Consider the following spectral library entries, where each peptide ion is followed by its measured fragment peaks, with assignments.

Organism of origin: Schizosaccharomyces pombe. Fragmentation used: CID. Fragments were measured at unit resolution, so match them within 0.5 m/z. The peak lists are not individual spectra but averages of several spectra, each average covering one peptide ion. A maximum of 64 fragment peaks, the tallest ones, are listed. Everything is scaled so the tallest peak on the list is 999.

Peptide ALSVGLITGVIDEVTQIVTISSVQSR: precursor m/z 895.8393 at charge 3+
mz 1808.70 intens 53
mz 1596.70 intens 90
mz 1268.50 intens 77
mz 1256.70 intens 95
mz 1256.20 intens 171 <b25++>
mz 1250.60 intens 62
mz 1212.70 intens 167 <b24++>
mz 1208.10 intens 52
mz 1158.10 intens 71 <y22++>
mz 1155.70 intens 51
mz 1148.90 intens 136 <b23++>
mz 1140.40 intens 106 <b12 isotope>
mz 1139.60 intens 427 <b12>
mz 1137.50 intens 38
mz 1099.60 intens 84 <b22++>
mz 1094.70 intens 53
mz 1090.40 intens 145 <b22-H2O++>
mz 1089.60 intens 132 <y10>
mz 1073.00 intens 74 <y20++>
mz 1064.10 intens 70 <y20-H2O++>
mz 1056.30 intens 108
mz 1055.40 intens 513 <b21++>
mz 1046.40 intens 110
mz 1024.30 intens 71
mz 1017.10 intens 63
mz 1016.40 intens 118 <y19++>
mz 1012.00 intens 197 <b20++>
mz 1008.30 intens 136
mz 1007.50 intens 79
mz 1006.30 intens 74
mz 1004.00 intens 79
mz 1003.10 intens 999 <b20-H2O++>
mz 994.10 intens 55
mz 981.50 intens 51
mz 976.40 intens 97
mz 965.90 intens 136 <y18++>
mz 963.60 intens 46
mz 956.40 intens 82
mz 955.60 intens 133 <b19++>
mz 948.50 intens 39
mz 946.70 intens 205 <b19-H2O++>
mz 937.80 intens 66 <y17++>
mz 911.50 intens 64 <b10>
mz 905.30 intens 100 <b18++>
mz 859.60 intens 44 <y8-H2O>
mz 855.70 intens 106 <b17++>
mz 841.70 intens 44
mz 832.20 intens 64
mz 794.20 intens 70
mz 776.50 intens 137 <y7>
mz 755.30 intens 101
mz 737.40 intens 103 <b8-H2O>
mz 664.40 intens 76 <y6 isotope>
mz 663.40 intens 534 <y6>
mz 654.40 intens 56 <b7>
mz 645.50 intens 82
mz 636.40 intens 48 <b7-H2O>
mz 627.40 intens 102
mz 624.30 intens 47
mz 606.20 intens 45
mz 576.40 intens 399 <y5>
mz 523.30 intens 50 <b6-H2O>
mz 489.30 intens 126 <y4>
mz 390.20 intens 104 <y3>
Confidence: 99%

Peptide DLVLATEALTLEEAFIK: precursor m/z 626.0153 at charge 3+
mz 1027.40 intens 110
mz 950.50 intens 82 <y8>
mz 927.50 intens 92
mz 926.60 intens 84 <b9>
mz 865.70 intens 399 <b16++>
mz 849.50 intens 155 <y7>
mz 831.90 intens 86
mz 825.70 intens 540
mz 824.50 intens 786 <y15++>
mz 816.30 intens 150
mz 815.70 intens 232
mz 813.40 intens 89 <b8>
mz 809.60 intens 184
mz 808.90 intens 186
mz 795.60 intens 132
mz 775.10 intens 999 <y14++>
mz 766.10 intens 400
mz 736.20 intens 515
mz 735.50 intens 206 <b14++>
mz 718.50 intens 205 <y13++ or y6-H2O>
mz 709.30 intens 81
mz 700.30 intens 140 <b13++>
mz 690.90 intens 84
mz 683.20 intens 121 <y12++>
mz 617.50 intens 87
mz 616.60 intens 167
mz 613.70 intens 228
mz 611.60 intens 123
mz 610.50 intens 215
mz 609.30 intens 319
mz 608.40 intens 861
mz 607.60 intens 452 <y5>
mz 606.80 intens 155
mz 604.50 intens 179
mz 591.30 intens 108
mz 590.30 intens 188
mz 582.40 intens 108
mz 581.40 intens 78
mz 580.10 intens 174
mz 566.50 intens 87
mz 562.40 intens 134
mz 554.30 intens 99
mz 512.40 intens 191 <b5>
mz 510.30 intens 103
mz 505.40 intens 85
mz 478.30 intens 145 <y4>
mz 464.30 intens 83
mz 454.50 intens 80
mz 441.30 intens 145 <b4>
mz 425.30 intens 82
mz 408.40 intens 148 <y3 isotope>
mz 407.30 intens 463 <y3>
mz 398.20 intens 136
mz 396.20 intens 101
mz 369.80 intens 82
mz 368.40 intens 78
mz 354.30 intens 83
mz 353.30 intens 125
mz 340.20 intens 89
mz 328.30 intens 285 <b3>
mz 283.40 intens 401
mz 260.30 intens 106 <y2>
mz 229.10 intens 195 <b2>
mz 201.20 intens 209 <a2>
Confidence: 99%

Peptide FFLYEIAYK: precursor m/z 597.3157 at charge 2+
mz 1046.60 intens 46 <y8>
mz 900.40 intens 286 <y7 isotope>
mz 899.40 intens 999 <y7>
mz 885.30 intens 50
mz 884.60 intens 67
mz 875.50 intens 64
mz 837.90 intens 98
mz 817.40 intens 57
mz 813.30 intens 62 <b6>
mz 795.50 intens 45
mz 794.00 intens 47
mz 789.40 intens 109
mz 787.60 intens 109 <y6 isotope>
mz 786.40 intens 517 <y6>
mz 783.40 intens 43
mz 756.00 intens 63
mz 748.10 intens 58
mz 743.50 intens 43
mz 739.40 intens 47
mz 732.10 intens 86
mz 731.40 intens 42
mz 724.80 intens 48
mz 723.30 intens 52
mz 682.40 intens 60 <b5-H2O>
mz 675.10 intens 41
mz 658.90 intens 97
mz 656.80 intens 44
mz 623.30 intens 144 <y5>
mz 612.40 intens 42
mz 588.90 intens 79
mz 587.80 intens 164
mz 585.40 intens 58
mz 584.80 intens 87
mz 581.60 intens 91
mz 580.50 intens 53
mz 578.60 intens 108
mz 577.00 intens 188
mz 574.50 intens 71
mz 571.30 intens 43 <b4>
mz 569.20 intens 87
mz 567.50 intens 64
mz 565.60 intens 55
mz 562.50 intens 66
mz 561.70 intens 106
mz 560.80 intens 81
mz 559.10 intens 249
mz 554.30 intens 74
mz 551.10 intens 62
mz 546.40 intens 277
mz 544.30 intens 90
mz 533.70 intens 44
mz 526.30 intens 70
mz 497.00 intens 41
mz 494.50 intens 49
mz 479.10 intens 50
mz 466.80 intens 62
mz 447.80 intens 49
mz 408.20 intens 97 <b3>
mz 397.30 intens 45
mz 381.30 intens 50 <y3>
mz 361.30 intens 67
mz 310.20 intens 66 <y2>
mz 295.20 intens 284 <b2>
mz 267.10 intens 265 <a2>
Confidence: 99%